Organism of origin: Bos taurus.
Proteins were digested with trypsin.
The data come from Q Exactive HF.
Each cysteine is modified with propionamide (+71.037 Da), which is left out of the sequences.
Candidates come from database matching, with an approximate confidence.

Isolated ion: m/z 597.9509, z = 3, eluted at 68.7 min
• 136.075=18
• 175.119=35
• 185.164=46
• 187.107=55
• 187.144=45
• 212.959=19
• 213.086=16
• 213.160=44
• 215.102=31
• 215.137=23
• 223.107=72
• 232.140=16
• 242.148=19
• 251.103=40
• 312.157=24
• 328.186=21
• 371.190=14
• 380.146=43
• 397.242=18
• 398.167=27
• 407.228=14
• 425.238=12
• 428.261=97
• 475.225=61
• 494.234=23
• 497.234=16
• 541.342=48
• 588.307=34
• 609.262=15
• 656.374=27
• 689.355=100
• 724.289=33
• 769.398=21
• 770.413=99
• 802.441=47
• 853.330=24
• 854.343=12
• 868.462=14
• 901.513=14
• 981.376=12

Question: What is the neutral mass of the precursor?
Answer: By the relation M = (m/z − 1.00728) × 3, M is 1790.831 Da.

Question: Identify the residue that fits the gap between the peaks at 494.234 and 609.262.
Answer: It works out to 115.028, which fits aspartate (D) (residue mass 115.027).

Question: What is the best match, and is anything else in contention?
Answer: DVILQELQEN[Deamidated]DTSMR (0.99)

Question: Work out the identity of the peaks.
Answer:
| m/z | ion |
|---|---|
| 175.119 | y1 |
| 187.107 | a2 |
| 215.102 | b2 |
| 328.186 | b3 |
| 494.234 | y4 |
| 609.262 | y5 |
| 724.289 | y6 |
| 853.330 | y7 |
| 981.376 | y8 |

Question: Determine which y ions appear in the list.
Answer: y1, y4, y5, y6, y7 and y8.

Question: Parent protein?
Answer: Cytochrome b-c1 complex subunit 1, mitochondrial (UQCRC1, P31800), residues 166 to 180.